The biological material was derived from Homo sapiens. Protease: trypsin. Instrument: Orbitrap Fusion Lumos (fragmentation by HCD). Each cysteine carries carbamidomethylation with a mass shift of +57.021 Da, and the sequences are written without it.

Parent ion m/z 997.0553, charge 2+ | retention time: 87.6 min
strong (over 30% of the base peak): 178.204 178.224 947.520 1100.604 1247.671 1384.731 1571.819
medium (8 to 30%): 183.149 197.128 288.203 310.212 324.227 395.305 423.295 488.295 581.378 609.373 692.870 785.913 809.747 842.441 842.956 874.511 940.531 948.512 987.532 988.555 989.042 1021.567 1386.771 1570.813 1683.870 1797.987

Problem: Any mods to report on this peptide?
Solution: Yes. Reportable: a diglycine remnant of ubiquitin on K10.

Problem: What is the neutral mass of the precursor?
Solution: 1992.096 Da, calculated as (m/z − 1.00728) × 2.

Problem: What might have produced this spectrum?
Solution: VPILWHFLQK(+114.04)EAELR (confidence 0.99)

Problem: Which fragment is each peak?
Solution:
b2: 197.128
y2: 288.203
b3: 310.212
internal-PIL: 324.227
b4: 423.295
a5: 581.378
b5: 609.373
y10²⁺: 692.870
y11²⁺: 785.913
y12²⁺: 842.441
y14²⁺: 947.520
y7: 987.532
y8: 1100.604
y9: 1247.671
y10: 1384.731
y11: 1570.813
y11 iso1: 1571.819

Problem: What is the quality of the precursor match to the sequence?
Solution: The error is +0.8 ppm, given a calculated m/z of 997.0545.

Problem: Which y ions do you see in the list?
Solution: y2, y7, y8, y9, y10, y11, y12 and y14.